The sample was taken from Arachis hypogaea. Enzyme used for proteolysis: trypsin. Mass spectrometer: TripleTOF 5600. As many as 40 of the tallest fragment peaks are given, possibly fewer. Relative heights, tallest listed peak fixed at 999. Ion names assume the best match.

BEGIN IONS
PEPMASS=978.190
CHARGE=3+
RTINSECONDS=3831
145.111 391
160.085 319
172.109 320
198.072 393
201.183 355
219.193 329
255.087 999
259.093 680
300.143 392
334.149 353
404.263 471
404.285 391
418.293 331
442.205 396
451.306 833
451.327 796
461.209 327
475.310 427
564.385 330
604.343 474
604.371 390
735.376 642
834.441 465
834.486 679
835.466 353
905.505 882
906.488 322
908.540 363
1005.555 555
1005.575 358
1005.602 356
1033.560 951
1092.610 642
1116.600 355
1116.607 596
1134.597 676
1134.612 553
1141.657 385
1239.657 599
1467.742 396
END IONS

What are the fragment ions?
ion	m/z
y6	908.540
y7	1005.575
y8	1092.610
b1	404.285
b2	475.310
b3	604.371
b5	834.486
b6	905.505
b7	1033.560
b8	1134.612
b11	1467.742
y16-H2O^2	1005.555
b8-H2O	1116.600

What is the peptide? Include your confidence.
(itraq8)-VAEMVAQTFGEILFSPGSEALK(itraq8)
Probability correct: 0.99
Alternative assignments: n/a

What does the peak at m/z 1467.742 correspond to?
That peak, m/z 1467.742, is b11: the first 11 residues (VAEMVAQTFGE), charge 1+.

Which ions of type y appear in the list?
y6, y7 and y8.

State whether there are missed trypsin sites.
Count: 0.

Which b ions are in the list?
b1, b2, b3, b5, b6, b7, b8 and b11.